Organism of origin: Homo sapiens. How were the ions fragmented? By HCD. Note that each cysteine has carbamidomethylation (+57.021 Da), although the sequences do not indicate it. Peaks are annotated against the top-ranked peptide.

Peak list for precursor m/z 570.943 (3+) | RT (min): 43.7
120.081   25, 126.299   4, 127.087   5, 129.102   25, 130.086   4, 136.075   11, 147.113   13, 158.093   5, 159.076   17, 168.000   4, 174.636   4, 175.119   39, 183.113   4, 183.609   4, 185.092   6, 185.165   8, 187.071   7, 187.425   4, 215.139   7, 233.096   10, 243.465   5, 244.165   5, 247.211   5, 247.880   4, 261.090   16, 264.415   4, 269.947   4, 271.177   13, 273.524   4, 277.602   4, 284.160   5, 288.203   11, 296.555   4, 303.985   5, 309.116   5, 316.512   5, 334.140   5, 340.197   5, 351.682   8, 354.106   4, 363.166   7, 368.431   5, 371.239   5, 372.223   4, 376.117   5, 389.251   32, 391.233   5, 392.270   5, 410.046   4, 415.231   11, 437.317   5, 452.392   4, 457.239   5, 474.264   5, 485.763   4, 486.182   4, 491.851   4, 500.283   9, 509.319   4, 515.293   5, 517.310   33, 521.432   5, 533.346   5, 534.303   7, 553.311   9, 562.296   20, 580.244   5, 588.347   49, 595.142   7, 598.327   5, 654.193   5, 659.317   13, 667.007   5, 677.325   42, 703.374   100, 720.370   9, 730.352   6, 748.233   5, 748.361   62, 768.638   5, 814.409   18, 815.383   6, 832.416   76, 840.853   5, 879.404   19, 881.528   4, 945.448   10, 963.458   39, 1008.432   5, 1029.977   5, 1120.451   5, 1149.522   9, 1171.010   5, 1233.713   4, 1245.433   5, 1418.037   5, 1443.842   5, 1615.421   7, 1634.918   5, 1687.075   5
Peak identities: {"175.119": "y1", "288.203": "y2", "389.251": "y3", "517.310": "y4", "588.347": "y5", "703.374": "y6", "832.416": "y7", "963.458": "y8", "1149.522": "y10", "271.177": "b3", "415.231": "b5", "562.296": "b6", "677.325": "b7", "748.361": "b8", "879.404": "b9", "158.093": "y1-17", "371.239": "y3-18", "372.223": "y3-17", "500.283": "y4-17", "814.409": "y7-18", "815.383": "y7-17", "945.448": "y8-18", "183.113": "b2-17", "127.087": "b3-18^2+", "340.197": "b4-18", "659.317": "b7-18", "730.352": "b8-18", "534.303": "a6", "720.370": "a8", "159.076": "internal-AS", "187.071": "internal-N[+0.9840]A", "215.139": "internal-TL", "233.096": "internal-ME-28", "261.090": "internal-ME", "334.140": "internal-FN[+0.9840]A", "363.166": "internal-ASGF", "376.117": "internal-MED", "120.081": "imm F"}
Candidate: KAASGFN[+0.9840]AMEDAQTLR (prob. 99%)
Modifications: deamidation on N7 | Molecular formula: C71H115N21O26S | Theoretical neutral mass: 1709.8043 Da | Matched intensity: 69% | Bonds covered: 12 of 15 | Protein match: Annexin A4 (ANXA4, P09525) | Position in protein: 9-24 | Precursor neutral mass: 1709.807 Da